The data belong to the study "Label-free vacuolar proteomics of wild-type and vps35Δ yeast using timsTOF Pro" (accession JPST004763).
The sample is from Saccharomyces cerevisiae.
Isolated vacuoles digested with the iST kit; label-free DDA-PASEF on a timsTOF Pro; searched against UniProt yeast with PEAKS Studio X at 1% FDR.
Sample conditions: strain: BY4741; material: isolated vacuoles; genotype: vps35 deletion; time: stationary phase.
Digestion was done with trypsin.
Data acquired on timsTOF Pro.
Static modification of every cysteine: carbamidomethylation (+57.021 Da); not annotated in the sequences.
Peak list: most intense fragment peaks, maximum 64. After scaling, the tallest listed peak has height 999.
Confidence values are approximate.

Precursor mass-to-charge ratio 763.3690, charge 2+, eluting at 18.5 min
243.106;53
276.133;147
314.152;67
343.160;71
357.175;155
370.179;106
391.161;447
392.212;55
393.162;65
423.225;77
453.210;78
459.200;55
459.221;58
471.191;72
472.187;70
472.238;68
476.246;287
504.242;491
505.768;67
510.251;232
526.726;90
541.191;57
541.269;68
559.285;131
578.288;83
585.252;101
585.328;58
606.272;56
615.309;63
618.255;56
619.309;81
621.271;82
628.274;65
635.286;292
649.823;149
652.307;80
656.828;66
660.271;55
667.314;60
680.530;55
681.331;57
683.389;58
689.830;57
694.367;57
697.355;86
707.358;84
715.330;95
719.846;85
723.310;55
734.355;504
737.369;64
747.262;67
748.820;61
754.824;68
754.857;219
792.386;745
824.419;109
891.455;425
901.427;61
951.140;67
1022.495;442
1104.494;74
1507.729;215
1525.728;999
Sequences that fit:
- FQDIMVGPQSFEK, confident, 99%
Chemical formula: C69H104N16O21S; Monoisotopic mass: 1524.7283 Da; Precursor error: -3.2 ppm; Matched intensity: 62%; Protein match: Flippase kinase 1 (FPK1, P53739); Location: 486-498; Organism: Saccharomyces cerevisiae; Observed mass: 1524.723 Da; Order not shown by the fragments: G7-Q9, F11-K13
Explained peaks: 423.225 = y3+ +FEK, 510.251 = y4+ +S, 792.386 = y7+ +GPQ, 891.455 = y8+ +V, 1022.495 = y9+ +M, 689.830 = y12++ +QDI, 276.133 = b2+ +FQ, 391.161 = b3+ +D, 504.242 = b4+ +I, 635.286 = b5+ +M, 734.355 = b6+ +V, 559.285 = y10-H2O++, 681.331 = y12-NH3++, 618.255 = b5-NH3+, 476.246 = a4+, 754.857 = precursor-NH3++, 1525.728 = precursor+, 357.175 = QDI internal